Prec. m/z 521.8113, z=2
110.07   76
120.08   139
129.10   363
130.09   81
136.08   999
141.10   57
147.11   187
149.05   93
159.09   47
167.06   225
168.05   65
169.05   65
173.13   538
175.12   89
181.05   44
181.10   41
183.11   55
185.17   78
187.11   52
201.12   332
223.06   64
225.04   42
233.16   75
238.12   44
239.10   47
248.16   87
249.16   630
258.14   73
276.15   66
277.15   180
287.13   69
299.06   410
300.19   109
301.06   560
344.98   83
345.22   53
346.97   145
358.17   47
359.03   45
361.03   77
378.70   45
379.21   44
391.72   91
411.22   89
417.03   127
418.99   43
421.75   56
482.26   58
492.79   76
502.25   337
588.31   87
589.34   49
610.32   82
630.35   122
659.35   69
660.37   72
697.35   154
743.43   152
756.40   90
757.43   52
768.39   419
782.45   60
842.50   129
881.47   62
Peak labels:
  129.10 y1-H2O
  130.09 y1-NH3
  147.11 y1
  173.13 a2
  183.11 b2-H2O
  201.12 b2
  258.14 y2-H2O
  276.15 y2
  300.19 b3
  421.75 y7²⁺
  502.25 y4
  630.35 y5
  743.43 y6
  842.50 y7
Possible peptides:
1) SLVLKPEEK, probability 0.99
Chemical formula: C47H83N11O15 | Calculated mass: 1041.6070 Da | Error: +1.0 ppm | Explained intensity: 29% | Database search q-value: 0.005 | Source protein: AAA+ ATPase domain-containing protein (BJF96_g7165, A0AA44WF96) | Position in protein: 671-679 | Residues whose order the peaks leave open: S1-L2, P6-E7

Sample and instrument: Digestion: trypsin. Acquisition: HCD on Q Exactive.